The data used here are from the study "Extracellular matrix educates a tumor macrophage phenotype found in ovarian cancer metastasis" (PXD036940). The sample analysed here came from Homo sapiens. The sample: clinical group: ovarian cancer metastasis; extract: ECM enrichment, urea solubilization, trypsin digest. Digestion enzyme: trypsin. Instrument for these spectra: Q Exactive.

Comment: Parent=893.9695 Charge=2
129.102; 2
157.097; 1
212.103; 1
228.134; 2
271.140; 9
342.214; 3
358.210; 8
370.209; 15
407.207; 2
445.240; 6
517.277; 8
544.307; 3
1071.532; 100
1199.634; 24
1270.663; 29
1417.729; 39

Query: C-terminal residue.
Lysine (K).

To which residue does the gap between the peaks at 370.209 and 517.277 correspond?
The residue matching the gap of 147.068 is phenylalanine (F), residue mass 147.068.

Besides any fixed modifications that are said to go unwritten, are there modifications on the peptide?
Reportable modification: yes; carbamylation on the N-terminus.

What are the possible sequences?
(carb)-LNVFAKPEATEVSPNK
Certainty: 90%

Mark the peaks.
129.102 = a_1; 157.097 = b_1; 212.103 = internal PN; 271.140 = b_2; 342.214 = a_3; 358.210 = y_3; 370.209 = b_3; 445.240 = y_4; 517.277 = b_4; 544.307 = y_5; 1071.532 = y_10; 1199.634 = y_11; 1270.663 = y_12; 1417.729 = y_13

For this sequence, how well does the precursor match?
Compared with the calculated m/z (893.9703), the error amounts to -0.9 ppm.

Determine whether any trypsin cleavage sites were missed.
There are none.